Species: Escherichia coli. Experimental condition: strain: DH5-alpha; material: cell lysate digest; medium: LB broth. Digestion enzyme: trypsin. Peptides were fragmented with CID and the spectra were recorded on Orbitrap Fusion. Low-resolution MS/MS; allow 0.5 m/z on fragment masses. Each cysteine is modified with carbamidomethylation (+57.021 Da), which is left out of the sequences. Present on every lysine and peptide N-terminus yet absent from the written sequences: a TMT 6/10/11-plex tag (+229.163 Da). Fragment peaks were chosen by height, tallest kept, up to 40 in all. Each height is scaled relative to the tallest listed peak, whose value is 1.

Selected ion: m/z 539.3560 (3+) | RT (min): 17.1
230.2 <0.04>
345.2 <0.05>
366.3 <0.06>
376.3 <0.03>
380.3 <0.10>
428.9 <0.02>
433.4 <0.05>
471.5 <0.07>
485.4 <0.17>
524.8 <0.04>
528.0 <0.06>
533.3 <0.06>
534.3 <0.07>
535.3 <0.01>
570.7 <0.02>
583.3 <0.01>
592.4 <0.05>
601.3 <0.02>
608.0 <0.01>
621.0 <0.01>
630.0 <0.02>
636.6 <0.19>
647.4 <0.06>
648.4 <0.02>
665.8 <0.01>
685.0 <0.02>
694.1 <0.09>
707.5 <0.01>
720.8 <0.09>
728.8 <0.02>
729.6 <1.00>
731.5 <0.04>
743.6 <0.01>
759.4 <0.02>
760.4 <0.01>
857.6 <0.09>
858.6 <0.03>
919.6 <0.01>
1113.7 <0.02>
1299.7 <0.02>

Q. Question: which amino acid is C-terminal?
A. The residue is lysine (K).

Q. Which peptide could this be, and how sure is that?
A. DGKPLLTGK (confidence 99%)

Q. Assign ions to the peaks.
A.
345.2 b1
376.3 y1
380.3 b3^2
433.4 y2
485.4 b5^2
534.3 y3
535.3 y3+i
592.4 b7^2
636.6 y8^2
647.4 y4
648.4 y4+i
731.5 a3
857.6 y6
858.6 y6+i

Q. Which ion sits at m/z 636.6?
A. Peak m/z 636.6 -> y8^2: the last 8 residues (GKPLLTGK), charge 2+.

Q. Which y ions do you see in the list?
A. y1, y2, y3, y4, y6 and y8.